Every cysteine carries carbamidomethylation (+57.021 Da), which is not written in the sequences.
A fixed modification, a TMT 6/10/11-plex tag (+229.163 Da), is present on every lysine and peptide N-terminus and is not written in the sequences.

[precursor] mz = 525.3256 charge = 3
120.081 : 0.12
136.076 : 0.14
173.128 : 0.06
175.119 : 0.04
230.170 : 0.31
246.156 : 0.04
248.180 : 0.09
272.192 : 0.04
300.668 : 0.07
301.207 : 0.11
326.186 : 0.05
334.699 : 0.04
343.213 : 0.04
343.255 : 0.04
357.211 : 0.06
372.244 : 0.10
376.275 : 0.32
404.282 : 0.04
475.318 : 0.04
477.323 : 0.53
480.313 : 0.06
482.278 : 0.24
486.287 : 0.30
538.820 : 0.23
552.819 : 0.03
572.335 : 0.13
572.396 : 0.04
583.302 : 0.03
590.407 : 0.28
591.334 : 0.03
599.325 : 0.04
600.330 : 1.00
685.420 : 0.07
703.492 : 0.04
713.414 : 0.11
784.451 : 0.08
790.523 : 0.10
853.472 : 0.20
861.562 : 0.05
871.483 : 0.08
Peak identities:
ion	m/z
y1	376.275
y2	477.323
y3	590.407
y4	703.492
y5	790.523
y6	861.562
b1	301.207
b2	372.244
b3	486.287
b4	600.330
b5	713.414
b6	784.451
b7	871.483
y3-18	572.396
b4-17	583.302
b7-18	853.472
a4	572.335
a5	685.420
cleaved tag	230.170
Likeliest peptide: AANNIASLLTK (0.99)
PTMs: only the fixed ones
Monoisotopic mass: 1572.9605 Da
Precursor mass error: -3.5 ppm
Bonds covered: 10 of 10
From protein: tRNA (guanine(6)-N(2))-methyltransferase THUMP3 (THUMPD3, Q9BV44)
Location: 359-369
Neutral mass: 1572.955 Da
Residues the ladder does not order: none

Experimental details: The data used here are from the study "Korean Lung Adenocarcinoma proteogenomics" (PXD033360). Derived from Homo sapiens. Sample conditions: material: lung tissue; clinical group: never-smoker lung adenocarcinoma without EGFR or ALK alteration; extract: tryptic peptides, high-pH reversed-phase fraction, global proteome; fraction: 23. Enzyme: trypsin. Fragmentation by HCD; spectra measured on Q Exactive.